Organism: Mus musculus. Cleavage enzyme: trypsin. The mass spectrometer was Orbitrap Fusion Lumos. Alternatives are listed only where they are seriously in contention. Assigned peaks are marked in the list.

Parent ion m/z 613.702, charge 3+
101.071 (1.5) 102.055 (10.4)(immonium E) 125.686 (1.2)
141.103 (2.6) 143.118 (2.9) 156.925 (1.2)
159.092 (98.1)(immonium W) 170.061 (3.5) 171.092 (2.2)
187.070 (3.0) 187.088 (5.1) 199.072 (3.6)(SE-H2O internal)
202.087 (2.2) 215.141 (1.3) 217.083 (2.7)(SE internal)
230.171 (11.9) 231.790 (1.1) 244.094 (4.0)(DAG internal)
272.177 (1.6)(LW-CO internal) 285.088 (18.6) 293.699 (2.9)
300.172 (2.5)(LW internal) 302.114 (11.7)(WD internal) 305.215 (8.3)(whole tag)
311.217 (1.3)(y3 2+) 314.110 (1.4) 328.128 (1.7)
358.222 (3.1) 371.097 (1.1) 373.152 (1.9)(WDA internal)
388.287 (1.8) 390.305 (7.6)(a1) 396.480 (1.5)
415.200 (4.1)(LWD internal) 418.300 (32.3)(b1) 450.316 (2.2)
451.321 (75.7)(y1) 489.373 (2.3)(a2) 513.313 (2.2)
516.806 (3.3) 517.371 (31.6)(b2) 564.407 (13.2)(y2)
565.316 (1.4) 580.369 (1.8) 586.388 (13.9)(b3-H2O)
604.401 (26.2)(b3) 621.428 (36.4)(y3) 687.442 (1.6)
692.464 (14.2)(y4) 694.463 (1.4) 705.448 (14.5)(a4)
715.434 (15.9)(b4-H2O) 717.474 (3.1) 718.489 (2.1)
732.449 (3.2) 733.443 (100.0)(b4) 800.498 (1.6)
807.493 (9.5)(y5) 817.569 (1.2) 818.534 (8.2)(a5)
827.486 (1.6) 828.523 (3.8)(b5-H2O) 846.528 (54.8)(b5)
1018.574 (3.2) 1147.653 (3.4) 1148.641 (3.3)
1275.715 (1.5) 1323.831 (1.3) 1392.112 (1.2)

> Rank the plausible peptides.
1. (+304.21)-LVSELWDAGIK(+304.21) - secure

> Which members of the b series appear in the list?
b1, b2, b3, b4 and b5.